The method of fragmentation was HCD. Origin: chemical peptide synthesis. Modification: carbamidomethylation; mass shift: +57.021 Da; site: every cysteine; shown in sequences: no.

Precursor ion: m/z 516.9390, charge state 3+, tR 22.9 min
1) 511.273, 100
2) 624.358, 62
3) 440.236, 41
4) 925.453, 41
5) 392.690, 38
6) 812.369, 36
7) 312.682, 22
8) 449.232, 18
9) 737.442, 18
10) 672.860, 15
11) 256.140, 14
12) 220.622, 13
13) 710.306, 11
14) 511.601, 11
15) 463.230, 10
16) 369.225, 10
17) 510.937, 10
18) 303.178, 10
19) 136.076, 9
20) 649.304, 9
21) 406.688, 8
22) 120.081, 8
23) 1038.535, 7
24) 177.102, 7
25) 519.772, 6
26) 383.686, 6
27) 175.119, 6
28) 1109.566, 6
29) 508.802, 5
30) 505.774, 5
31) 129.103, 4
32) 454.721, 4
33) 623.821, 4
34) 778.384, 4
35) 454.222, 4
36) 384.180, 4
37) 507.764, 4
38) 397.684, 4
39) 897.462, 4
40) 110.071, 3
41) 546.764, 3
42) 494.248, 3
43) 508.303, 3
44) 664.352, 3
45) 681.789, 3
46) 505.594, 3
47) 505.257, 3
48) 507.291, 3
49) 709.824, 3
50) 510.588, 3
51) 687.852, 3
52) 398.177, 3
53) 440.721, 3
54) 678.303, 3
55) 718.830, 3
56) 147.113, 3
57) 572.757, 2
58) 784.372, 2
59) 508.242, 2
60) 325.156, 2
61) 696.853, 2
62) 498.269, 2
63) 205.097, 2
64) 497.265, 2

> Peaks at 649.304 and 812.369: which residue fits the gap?
The observed gap, 163.065, agrees with the residue mass of tyrosine (Y), 163.063.

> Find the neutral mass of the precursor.
Neutral mass = 3 × (m/z − 1.00728) = 1547.795 Da.

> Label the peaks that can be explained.
110.07	Imm-H
120.08	Imm-F
136.08	Imm-Y
175.12	y1
177.10	a2
205.10	b2
220.62	y3^2
256.14	y4^2
303.18	y2
312.68	y5^2
325.16	b6^2
369.23	y6^2
397.68	b7-18^2
398.18	b7-17^2
406.69	b7^2
440.24	y3
454.22	b8-18^2
454.72	b8-17^2
463.23	b8^2
494.25	y4-17
510.94	precursor-18^3
511.27	y4
519.77	b9^2
623.82	b11^2
624.36	y5
649.30	b6
664.35	y11-17^2
672.86	y11^2
687.85	b12^2
737.44	y6
784.37	a7
812.37	b7
897.46	a8
925.45	b8
1038.54	b9
1109.57	b10

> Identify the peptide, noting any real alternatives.
GFSRNSYLLAHQR, 99%

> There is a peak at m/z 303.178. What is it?
m/z 303.178 represents y2, namely the last 2 residues (QR), charge 1+.

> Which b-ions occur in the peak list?
b2, b6, b7, b8, b9, b10, b11 and b12.

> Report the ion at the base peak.
Ion y4 is the peak at m/z 511.273: the last 4 residues (AHQR), charge 1+.